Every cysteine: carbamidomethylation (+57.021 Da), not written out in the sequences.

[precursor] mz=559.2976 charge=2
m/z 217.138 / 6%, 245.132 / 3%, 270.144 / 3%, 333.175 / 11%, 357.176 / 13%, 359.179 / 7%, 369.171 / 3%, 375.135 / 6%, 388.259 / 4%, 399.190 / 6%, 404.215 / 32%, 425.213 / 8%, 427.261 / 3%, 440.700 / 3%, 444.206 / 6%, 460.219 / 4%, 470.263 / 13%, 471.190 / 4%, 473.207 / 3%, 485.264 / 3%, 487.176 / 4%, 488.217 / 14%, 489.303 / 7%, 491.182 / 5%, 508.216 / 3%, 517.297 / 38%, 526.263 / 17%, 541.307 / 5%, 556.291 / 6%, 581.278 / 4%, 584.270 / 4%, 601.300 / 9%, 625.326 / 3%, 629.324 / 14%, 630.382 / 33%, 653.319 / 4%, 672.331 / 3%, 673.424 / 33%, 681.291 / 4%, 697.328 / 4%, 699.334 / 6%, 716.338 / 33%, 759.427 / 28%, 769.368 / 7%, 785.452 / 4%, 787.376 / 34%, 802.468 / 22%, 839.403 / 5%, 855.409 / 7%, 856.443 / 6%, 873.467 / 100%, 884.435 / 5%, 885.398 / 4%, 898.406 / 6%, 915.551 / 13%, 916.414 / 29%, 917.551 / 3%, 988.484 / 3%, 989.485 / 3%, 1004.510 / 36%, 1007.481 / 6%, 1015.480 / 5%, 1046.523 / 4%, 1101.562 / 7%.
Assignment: LMNELIAEGK
Confidence: near certain
Runners-up: n/a
Modified residues: none; Calculated monoisotopic mass: 1116.5849 Da; Precursor mass error: -3.8 ppm; Share of listed intensity explained: 50%; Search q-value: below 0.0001; Order taken from the database: E8-K10
Peaks accounted for: 873.467: y8 | 517.297: y5 | 1004.510: y9 | 630.382: y6 | 404.215: y4 | 759.427: y7 | 488.217: b4 | 470.263: NELI internal | 357.176: NEL internal | 333.175: y3 | 601.300: b5 | 359.179: b3 | 856.443: y8-NH3 | 375.135: MNE internal | 217.138: a2 | 460.219: a4 | 471.190: b4-NH3 | 584.270: b5-NH3 | 245.132: b2
Likely interfering peptide: SNLEIATIGAK [z=2] - 444.206: b4 | 489.303: y5 | 673.424: y7 | 802.468: y8 | 915.551: y9

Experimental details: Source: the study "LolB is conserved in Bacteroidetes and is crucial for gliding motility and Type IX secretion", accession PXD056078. This sample is of Flavobacterium johnsoniae origin. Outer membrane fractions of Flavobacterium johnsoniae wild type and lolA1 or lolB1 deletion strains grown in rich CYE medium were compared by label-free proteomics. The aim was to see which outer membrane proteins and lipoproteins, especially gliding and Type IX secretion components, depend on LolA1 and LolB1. enzyme=trypsin. The mass spectrometer was timsTOF Pro.